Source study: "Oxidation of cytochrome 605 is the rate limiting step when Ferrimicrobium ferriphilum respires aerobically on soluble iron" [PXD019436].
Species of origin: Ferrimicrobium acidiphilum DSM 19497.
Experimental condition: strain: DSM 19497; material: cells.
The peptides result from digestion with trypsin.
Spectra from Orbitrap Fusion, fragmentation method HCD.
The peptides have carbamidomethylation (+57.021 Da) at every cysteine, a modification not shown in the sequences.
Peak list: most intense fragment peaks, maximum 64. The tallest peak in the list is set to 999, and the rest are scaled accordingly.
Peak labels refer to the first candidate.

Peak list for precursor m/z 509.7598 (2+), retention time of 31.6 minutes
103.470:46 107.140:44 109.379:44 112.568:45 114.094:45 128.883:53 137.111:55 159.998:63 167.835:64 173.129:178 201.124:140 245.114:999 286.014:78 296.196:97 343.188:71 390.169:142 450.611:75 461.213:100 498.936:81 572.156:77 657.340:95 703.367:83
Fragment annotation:
* 245.114 = y2 +PE
* 201.124 = b2 +VT
* 703.367 = b6
* 296.196 = b3-H2O
* 173.129 = a2
* 390.169 = int. LEM[Oxidation]
Interpretation: VTILEM[Oxidation]APE (likely, 70%); else other (long shot, 30%)
Measured neutral mass: 1017.505 Da